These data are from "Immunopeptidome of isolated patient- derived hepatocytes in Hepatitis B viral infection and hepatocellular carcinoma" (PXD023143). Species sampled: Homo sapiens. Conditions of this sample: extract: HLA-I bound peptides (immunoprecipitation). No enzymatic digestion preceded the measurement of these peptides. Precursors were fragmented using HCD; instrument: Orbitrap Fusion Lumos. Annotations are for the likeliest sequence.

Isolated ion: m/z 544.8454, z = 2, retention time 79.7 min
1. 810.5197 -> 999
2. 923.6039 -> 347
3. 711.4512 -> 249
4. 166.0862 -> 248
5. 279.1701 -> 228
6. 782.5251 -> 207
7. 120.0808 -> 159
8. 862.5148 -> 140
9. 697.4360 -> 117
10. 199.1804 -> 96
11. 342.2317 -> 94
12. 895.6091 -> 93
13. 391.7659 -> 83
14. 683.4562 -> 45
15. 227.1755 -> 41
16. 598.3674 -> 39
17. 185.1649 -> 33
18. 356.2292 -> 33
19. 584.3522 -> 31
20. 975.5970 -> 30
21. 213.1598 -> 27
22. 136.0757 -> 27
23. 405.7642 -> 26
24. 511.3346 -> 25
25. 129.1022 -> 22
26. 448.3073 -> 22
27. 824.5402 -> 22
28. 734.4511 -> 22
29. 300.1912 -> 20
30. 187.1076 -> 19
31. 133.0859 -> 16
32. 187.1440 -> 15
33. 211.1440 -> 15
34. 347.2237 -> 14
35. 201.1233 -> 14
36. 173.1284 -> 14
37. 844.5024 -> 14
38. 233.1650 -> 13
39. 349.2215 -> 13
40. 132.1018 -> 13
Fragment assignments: 166.09 = y1; 279.17 = y2; 734.45 = y6; 862.51 = y7; 975.60 = y8; 227.18 = b2; 511.33 = b4; 598.37 = b5; 711.45 = b6; 356.23 = b6^2; 810.52 = b7; 405.76 = b7^2; 923.60 = b8; 844.50 = y7-H2O; 347.22 = b6-H2O^2; 199.18 = a2; 683.46 = a6; 782.53 = a7; 895.61 = a8; 173.13 = int. SL-CO; 185.16 = int. LV-CO; 201.12 = int. SL; 213.16 = int. LV; 300.19 = int. SLV; 120.08 = immonium F
Ranking:
- LLQRSLVLF | high
Modified residues: none
Elemental formula: C52H89N13O12
Error: +0.8 ppm
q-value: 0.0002
Source protein: Insulin-induced gene 1 protein (INSIG1, O15503)
Protein positions: 84-92
Protein's organism: Homo sapiens
Precursor neutral mass: 1087.676 Da
Order not fixed by the main ion series: none